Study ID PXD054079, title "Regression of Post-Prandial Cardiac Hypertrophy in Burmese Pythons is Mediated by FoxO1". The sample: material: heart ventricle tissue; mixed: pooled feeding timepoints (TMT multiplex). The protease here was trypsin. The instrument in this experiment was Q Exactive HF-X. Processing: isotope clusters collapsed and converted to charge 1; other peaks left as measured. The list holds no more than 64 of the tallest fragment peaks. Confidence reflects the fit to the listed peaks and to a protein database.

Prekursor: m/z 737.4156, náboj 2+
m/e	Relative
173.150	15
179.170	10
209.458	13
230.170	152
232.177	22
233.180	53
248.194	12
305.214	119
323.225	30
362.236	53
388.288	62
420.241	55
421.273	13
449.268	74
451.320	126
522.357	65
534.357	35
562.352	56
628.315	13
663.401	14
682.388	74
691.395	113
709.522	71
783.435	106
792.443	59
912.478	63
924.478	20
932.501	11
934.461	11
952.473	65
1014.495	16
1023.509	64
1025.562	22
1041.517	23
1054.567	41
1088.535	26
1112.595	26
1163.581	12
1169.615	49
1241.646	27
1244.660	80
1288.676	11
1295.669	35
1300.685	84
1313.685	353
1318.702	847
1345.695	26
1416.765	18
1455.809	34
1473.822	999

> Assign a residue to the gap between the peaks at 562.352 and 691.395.
The spacing of 129.043 matches glutamate (E), whose residue mass is 129.043.

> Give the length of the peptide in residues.
Residue count: 8.

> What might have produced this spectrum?
[TMTpro]-GSIETC[Carbamidomethyl]AK[TMTpro] (secure)

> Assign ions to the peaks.
1473.822: prec, 451.320: y1, 305.214: intact tag, 691.395: b4, 783.435: y4, 449.268: b2, 682.388: y3, 522.357: y2, 952.473: b6, 1023.509: b7, 912.478: y5, 792.443: b5, 562.352: b3, 362.236: b1, 534.357: a3, 1112.595: y7, 1025.562: y6, 924.478: a6, 663.401: a4, 421.273: a2, 934.461: b6-H2O

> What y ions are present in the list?
y1, y2, y3, y4, y5, y6 and y7.